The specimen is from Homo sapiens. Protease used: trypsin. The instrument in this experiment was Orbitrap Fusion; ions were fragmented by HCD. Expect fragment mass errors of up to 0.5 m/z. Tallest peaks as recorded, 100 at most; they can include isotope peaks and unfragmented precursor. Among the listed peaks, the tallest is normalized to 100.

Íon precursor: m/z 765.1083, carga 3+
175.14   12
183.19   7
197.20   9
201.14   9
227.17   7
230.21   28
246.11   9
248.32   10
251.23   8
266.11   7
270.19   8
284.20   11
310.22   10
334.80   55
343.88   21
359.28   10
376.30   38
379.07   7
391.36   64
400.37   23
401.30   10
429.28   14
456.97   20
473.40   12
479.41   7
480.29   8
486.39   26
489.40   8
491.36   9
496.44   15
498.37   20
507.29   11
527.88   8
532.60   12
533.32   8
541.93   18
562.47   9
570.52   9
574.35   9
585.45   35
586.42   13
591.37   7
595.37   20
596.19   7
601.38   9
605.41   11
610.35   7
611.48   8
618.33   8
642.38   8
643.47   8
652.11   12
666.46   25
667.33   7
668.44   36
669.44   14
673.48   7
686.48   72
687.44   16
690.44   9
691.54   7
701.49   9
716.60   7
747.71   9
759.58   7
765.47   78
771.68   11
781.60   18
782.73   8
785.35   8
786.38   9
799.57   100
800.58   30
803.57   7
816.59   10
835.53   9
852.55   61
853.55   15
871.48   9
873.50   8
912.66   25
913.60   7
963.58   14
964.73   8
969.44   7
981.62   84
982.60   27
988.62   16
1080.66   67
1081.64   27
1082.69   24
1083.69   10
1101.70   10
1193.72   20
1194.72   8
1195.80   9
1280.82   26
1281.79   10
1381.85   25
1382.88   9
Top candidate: (+229.16)-AANVTLLTSLVEGEAVHLAR
Estimated confidence: 99%
Modified residues: a TMT 6/10/11-plex tag on the N-terminus
Calculated monoisotopic mass: 2292.3004 Da
Error: +1.1 ppm
Backbone bonds with an ion: 16 of 19
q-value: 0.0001
Peak assignments:
y1: 175.14
y2: 246.11
y3: 359.28
y4: 496.44
y5: 595.37
y6: 666.46
y8: 852.55
y9: 981.62
y9++: 491.36
y10: 1080.66
y11: 1193.72
y12: 1280.82
y13: 1381.85
b3: 486.39
b4: 585.45
b5: 686.48
b6: 799.57
b7: 912.66
y4-NH3: 479.41
y8-NH3: 835.53
y9-H2O: 963.58
b5-H2O: 668.44
b6-H2O: 781.60
b10-H2O: 1195.80
b4 isotope: 586.42
y5 isotope: 596.19
y6 isotope: 667.33
b5 isotope: 687.44
b6-H2O isotope: 782.73
b6 isotope: 800.58
y8 isotope: 853.55
b7 isotope: 913.60
y9-H2O isotope: 964.73
y9 isotope: 982.60
y10 isotope: 1081.64
y11 isotope: 1194.72
y12 isotope: 1281.79
y13 isotope: 1382.88